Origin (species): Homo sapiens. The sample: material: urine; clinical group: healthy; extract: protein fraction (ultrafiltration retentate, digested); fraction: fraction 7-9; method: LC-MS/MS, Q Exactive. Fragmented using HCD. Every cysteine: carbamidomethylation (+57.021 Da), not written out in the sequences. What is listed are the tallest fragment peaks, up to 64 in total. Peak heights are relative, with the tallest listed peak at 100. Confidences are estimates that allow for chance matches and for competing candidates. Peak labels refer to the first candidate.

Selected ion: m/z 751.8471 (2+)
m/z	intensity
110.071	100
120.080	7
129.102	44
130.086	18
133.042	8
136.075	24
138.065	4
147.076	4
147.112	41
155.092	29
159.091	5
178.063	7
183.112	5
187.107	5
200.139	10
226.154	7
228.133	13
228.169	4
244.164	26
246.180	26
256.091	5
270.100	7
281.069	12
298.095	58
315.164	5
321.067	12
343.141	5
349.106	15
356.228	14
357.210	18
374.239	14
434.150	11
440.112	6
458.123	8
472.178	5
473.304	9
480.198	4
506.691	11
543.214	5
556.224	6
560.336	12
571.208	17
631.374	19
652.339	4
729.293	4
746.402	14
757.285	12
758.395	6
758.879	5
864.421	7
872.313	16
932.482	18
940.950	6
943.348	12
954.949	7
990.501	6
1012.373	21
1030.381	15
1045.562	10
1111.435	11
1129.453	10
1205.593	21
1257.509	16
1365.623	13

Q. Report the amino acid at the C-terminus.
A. Lysine (K).

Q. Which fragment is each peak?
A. 147.112 y1 | 246.180 y2 | 374.239 y3 | 473.304 y4 | 560.336 y5 | 631.374 y6 | 746.402 y7 | 932.482 y8 | 1045.562 y9 | 1205.593 y10 | 1365.623 y11 | 298.095 b2 | 458.123 b3 | 571.208 b4 | 757.285 b5 | 872.313 b6 | 943.348 b7 | 472.178 b7(2+) | 1030.381 b8 | 1129.453 b9 | 1257.509 b10 | 129.102 y1-H2O | 130.086 y1-NH3 | 228.169 y2-H2O | 356.228 y3-H2O | 357.210 y3-NH3 | 440.112 b3-H2O | 1012.373 b8-H2O | 506.691 b8-H2O(2+) | 1111.435 b9-H2O | 556.224 b9-H2O(2+) | 270.100 a2 | 543.214 a4 | 729.293 a5 | 187.107 SV internal | 200.139 VQ-CO internal | 228.133 VQ internal | 315.164 SVQ internal | 321.067 CC internal | 434.150 CCL internal | 110.071 Imm-H | 133.042 Imm-C(cam) | 159.091 Imm-W

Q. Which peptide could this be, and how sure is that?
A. HCCLWDASVQVK
Match confidence: 99%